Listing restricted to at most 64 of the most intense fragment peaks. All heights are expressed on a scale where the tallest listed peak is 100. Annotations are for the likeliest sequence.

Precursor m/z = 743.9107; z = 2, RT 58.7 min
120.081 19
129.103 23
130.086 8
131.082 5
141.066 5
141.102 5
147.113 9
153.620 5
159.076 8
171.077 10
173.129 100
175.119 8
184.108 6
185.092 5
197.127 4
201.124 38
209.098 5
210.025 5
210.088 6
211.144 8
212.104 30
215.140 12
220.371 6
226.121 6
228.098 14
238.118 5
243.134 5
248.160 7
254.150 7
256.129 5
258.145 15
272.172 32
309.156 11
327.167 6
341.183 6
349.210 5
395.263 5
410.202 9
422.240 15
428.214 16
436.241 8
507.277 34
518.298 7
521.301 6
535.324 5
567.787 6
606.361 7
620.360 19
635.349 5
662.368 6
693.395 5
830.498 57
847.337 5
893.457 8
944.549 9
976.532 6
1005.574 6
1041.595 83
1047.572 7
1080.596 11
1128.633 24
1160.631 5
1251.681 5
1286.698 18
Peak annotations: 147.113 y1 +K; 248.160 y2 +T; 349.210 y3 +T; 436.241 y4 +S; 507.277 y5 +A; 620.360 y6 +I; 830.498 y8 +PL; 944.549 y9 +N; 1041.595 y10 +P; 521.301 y10^2+; 1128.633 y11 +S; 1286.698 y13 +GT; 201.124 b2 +SL; 258.145 b3 +G; 129.103 y1-H2O; 130.086 y1-NH3; 341.183 b4-H2O; 428.214 b5-H2O; 173.129 a2; 131.082 int. GT-CO; 141.066 int. GT-H2O; 159.076 int. GT; 184.108 int. PN-CO; 185.092 int. SP; 211.144 int. PL; 212.104 int. PN; 309.156 int. PNP; 395.263 int. PLIA; 422.240 int. PNPL; 535.324 int. PNPLI; 606.361 int. PNPLIA
Proposed peptide: SLGTSPNPLIASTTK
Confidence: very high, 99%
Other contenders: n/a
Modified residues: none
Monoisotopic mass: 1485.8039 Da
Precursor error: +2.0 ppm
Bonds covered: 12 of 14
Neutral mass: 1485.807 Da
Cleavage: one end was not made by the enzyme
Residues the ladder does not order: S1-L2, P8-L9

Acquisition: The sample: organism: Clostridium kluyveri-dominated enrichment culture; material: cell pellet; medium: mineral medium. The peptides come from proteins digested with trypsin. Instrument used: Q Exactive. Fragmentation used: HCD.